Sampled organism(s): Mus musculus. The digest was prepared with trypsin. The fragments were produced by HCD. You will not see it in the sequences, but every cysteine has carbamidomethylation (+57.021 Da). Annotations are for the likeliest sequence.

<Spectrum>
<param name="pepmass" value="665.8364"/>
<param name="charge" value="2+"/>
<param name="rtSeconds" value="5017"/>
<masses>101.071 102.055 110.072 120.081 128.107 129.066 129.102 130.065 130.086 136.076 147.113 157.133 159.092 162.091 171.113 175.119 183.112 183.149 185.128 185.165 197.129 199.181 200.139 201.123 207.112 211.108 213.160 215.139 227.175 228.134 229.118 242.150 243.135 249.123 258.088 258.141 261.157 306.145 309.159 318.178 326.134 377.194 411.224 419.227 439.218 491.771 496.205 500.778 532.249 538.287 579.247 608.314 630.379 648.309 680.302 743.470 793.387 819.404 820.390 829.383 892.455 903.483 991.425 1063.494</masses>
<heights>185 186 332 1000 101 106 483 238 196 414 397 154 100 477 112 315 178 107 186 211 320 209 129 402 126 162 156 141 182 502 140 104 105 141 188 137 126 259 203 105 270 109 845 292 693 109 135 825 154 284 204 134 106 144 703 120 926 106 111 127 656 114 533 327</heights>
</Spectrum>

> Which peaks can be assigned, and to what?
mz,ion
147.113,y1 +K
261.157,y2 +N
318.178,y3 +G
419.227,y4 +T
680.302,y6 +TC
793.387,y7 +I
892.455,y8 +V
211.108,b2 +[-17.0265]-QV
326.134,b3 +D
439.218,b4 +I
538.287,b5 +V
129.102,y1-H2O
130.086,y1-NH3
183.112,a2
411.224,a4
101.071,Imm-Q

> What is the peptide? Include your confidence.
[-17.0265]-QVDIVITCTGNK
ID confidence: 0.99
Alternative assignments: none

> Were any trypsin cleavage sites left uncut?
None.

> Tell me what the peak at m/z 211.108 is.
What appears at m/z 211.108 is b2, namely the first 2 residues (QV), charge 1+.

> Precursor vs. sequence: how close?
Taking 665.8372 as the calculated m/z, the error equals -1.2 ppm.